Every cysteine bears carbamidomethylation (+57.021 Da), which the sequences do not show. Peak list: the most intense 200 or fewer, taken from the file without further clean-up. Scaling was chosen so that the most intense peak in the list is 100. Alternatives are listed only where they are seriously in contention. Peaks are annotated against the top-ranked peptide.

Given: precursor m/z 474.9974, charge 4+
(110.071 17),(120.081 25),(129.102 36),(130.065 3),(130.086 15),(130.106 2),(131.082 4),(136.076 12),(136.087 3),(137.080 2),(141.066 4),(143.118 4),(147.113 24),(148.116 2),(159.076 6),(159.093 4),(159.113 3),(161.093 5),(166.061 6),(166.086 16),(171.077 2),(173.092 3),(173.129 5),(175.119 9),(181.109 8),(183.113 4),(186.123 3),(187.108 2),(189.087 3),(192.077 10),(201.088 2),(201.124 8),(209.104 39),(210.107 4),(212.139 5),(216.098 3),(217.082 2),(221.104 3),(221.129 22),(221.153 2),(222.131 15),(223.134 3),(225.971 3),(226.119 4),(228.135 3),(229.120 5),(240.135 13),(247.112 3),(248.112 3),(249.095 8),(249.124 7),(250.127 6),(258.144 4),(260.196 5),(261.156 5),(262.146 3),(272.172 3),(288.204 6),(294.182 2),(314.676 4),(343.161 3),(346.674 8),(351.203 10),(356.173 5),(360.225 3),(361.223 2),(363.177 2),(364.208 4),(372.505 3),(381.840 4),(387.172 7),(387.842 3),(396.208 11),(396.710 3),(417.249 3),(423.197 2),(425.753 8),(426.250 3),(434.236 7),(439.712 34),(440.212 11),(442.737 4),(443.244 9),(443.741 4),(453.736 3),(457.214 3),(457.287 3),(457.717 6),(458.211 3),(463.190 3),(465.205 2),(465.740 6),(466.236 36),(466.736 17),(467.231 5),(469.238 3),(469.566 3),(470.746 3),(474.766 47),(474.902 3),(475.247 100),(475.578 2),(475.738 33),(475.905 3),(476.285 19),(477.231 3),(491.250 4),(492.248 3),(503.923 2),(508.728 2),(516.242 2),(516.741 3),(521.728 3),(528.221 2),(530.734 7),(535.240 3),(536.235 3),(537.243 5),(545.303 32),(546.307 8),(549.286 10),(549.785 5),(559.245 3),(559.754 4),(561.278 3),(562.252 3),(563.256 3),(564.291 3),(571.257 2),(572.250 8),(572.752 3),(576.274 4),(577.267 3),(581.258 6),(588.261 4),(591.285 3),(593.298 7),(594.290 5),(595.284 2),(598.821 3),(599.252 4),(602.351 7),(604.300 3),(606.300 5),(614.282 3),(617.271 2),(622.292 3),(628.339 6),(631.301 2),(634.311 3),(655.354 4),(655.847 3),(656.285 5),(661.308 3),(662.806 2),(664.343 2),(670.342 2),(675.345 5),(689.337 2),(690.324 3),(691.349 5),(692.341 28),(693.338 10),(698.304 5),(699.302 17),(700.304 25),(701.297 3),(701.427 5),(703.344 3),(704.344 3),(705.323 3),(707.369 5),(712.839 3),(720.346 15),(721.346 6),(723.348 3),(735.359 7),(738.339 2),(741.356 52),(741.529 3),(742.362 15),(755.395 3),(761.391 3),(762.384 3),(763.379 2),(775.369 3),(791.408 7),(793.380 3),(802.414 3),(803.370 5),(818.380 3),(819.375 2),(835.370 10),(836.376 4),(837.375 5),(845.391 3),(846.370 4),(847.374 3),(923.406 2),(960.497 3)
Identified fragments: 147.113 = y(1) | 261.156 = y(2) | 131.082 = y(2)++ | 360.225 = y(3) | 602.351 = y(5) | 960.497 = y(8) | 549.286 = y(9)++ | 598.821 = y(10)++ | 655.354 = y(11)++ | 588.261 = b(5) | 469.238 = b(8)++ | 712.839 = b(12)++ | 129.102 = y(1)-H2O | 130.086 = y(1)-NH3 | 761.391 = y(13)-NH3++ | 226.119 = b(2)-H2O | 171.077 = b(3)-H2O++ | 470.746 = p-NH3++++ | 110.071 = immonium H | 130.106 = y(1)-H2O iso1 | 148.116 = y(1) iso1 | 549.785 = y(9)++ iso1
Peptide call: DKDTQLVHKDDELVNK
Confidence: highly likely
Modified residues: none
Chemical formula: C80H133N23O30
Mass error: +0.9 ppm
Backbone bonds with an ion: 9 of 15
Stretches of unproven order: D1-Q5, K9-D11
Likely co-fragmented peptide: AHFQDGFK (2+, m/z 475.23): 209.104 = b(2) | 294.182 = y(2) | 351.203 = y(3) | 356.173 = b(3) | 594.290 = y(5) | 741.356 = y(6)

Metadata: Material from Scophthalmus maximus was analysed. Sample details: material: liver lipid droplets; time: 48 hours post-injection; treatment: PBS injection (control). Digest: trypsin. Instrument and fragmentation method: Q Exactive HF, HCD.